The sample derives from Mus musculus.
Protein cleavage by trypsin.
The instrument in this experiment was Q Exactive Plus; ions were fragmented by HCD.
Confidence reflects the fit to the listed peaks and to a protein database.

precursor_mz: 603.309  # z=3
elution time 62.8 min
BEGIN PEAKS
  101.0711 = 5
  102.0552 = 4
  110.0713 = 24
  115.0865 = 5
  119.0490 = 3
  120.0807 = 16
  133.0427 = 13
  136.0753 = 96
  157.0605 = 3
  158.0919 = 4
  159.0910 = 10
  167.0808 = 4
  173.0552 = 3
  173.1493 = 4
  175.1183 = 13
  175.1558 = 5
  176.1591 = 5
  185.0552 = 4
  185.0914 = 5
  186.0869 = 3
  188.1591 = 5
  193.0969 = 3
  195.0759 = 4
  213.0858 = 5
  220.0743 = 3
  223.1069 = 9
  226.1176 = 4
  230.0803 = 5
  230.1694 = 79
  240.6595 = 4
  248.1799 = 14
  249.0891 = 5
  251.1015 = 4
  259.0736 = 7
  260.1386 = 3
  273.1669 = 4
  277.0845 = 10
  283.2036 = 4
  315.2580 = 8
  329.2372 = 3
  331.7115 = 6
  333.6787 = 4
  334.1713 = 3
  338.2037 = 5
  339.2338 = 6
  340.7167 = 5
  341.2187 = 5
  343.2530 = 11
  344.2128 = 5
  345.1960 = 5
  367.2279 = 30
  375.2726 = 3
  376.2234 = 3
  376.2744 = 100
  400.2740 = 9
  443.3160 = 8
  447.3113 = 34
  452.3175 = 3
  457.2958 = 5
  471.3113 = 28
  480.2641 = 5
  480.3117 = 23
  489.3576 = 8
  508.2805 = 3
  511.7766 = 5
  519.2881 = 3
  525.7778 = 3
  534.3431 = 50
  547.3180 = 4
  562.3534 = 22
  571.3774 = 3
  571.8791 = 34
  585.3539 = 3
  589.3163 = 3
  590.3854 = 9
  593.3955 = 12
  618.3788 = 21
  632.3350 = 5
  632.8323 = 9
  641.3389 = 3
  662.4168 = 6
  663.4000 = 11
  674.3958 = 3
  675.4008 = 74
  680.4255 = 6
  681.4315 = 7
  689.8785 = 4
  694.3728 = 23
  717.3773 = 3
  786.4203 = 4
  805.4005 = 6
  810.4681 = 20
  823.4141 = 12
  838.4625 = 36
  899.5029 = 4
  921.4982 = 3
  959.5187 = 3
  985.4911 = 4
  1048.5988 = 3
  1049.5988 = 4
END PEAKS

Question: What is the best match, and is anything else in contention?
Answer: [TMT6plex]-IGAFGYM[Oxidation]EC[Carbamidomethyl]SAK[TMT6plex] (prob. 0.99)

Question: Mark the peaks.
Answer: {"376.27": "y1", "447.31": "y2", "534.34": "y3", "694.37": "y4", "823.41": "y5", "343.25": "b1", "400.27": "b2", "471.31": "b3", "618.38": "b4", "675.40": "b5", "838.46": "b6", "985.49": "b7", "805.40": "y5-H2O", "921.50": "b7-CH4SO", "315.26": "a1", "443.32": "a3", "590.39": "a4", "810.47": "a6", "249.09": "internal M[Oxidation]E-CO", "259.07": "internal M[Oxidation]E-H2O", "277.08": "internal M[Oxidation]E", "102.06": "imm. E", "120.08": "imm. F", "133.04": "imm. C(cam)", "136.08": "imm. Y", "230.17": "intact tag"}